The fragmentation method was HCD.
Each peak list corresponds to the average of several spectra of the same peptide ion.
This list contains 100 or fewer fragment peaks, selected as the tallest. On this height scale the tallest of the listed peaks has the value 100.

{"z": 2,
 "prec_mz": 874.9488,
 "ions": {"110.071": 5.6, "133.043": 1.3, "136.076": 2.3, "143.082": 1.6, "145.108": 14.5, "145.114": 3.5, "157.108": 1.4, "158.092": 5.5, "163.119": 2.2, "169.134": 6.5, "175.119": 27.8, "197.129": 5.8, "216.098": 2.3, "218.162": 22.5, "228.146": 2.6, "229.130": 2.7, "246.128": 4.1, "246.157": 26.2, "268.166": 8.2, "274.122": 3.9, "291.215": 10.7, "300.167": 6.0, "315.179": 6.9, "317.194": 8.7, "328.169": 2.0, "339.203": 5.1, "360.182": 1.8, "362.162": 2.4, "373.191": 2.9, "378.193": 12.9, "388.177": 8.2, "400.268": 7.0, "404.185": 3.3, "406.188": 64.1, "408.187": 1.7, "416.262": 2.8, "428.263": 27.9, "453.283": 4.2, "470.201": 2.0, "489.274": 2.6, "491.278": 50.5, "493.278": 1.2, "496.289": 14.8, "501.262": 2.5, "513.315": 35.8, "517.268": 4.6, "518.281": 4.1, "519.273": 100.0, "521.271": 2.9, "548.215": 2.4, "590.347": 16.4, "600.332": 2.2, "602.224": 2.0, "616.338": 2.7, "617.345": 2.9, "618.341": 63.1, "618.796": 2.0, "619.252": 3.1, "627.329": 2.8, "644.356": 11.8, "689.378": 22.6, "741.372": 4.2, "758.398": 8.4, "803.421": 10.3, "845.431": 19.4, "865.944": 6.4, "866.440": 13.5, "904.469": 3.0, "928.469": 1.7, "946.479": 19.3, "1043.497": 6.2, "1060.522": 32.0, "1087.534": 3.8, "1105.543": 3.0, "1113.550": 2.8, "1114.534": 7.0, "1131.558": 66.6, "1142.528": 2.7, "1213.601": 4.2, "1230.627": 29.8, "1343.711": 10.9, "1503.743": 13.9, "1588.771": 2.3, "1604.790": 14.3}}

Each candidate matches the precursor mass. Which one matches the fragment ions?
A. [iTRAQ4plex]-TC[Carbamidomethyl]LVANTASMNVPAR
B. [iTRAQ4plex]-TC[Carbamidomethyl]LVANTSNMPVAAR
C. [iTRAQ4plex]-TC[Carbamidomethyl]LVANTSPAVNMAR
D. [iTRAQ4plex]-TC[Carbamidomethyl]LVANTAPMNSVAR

[iTRAQ4plex]-TC[Carbamidomethyl]LVANTSNMPVAAR (B). Count of matched b and y ions: 15 for A, 21 for B, 16 for C and 15 for D.

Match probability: 99%
Labelled peaks: b3 519.273, y11 1131.558, b2 406.188, b4 618.341, a3 491.278, y5 513.315, y10 1060.522, y12 1230.627, y1 175.119, b1 246.157, b5 689.378, a1 218.162, y8 845.431, y9 946.479, a4 590.347, y5-NH3 496.289, cleaved tag 145.108, b13 1503.743, precursor-NH3++ 866.440, a2 378.193, y6 644.356, y13 1343.711, b6 803.421, y3 317.194, y7 758.398, internal PVA 268.166, b2-H2O 388.177, y11-NH3 1114.534, internal PV-CO 169.134, precursor-H2O++ 865.944, y10-NH3 1043.497, y3-NH3 300.167, internal PV 197.129, y1-NH3 158.092, internal PVAA 339.203, y7-NH3 741.372, y12-NH3 1213.601, internal C[Carbamidomethyl]L-CO 246.128, internal C[Carbamidomethyl]L 274.122, b9-H2O 1087.534, b7 904.469, b9 1105.543, internal C[Carbamidomethyl]LV 373.191, y4 416.262, y11-H2O 1113.550, y6-NH3 627.329, y2-NH3 229.130, y2-H2O 228.146, b3-H2O 501.262, internal NT 216.098, b4-H2O 600.332, internal MPV 328.169, y9-H2O 928.469, internal AA 143.082, y1-H2O 157.108, imm C(cam) 133.043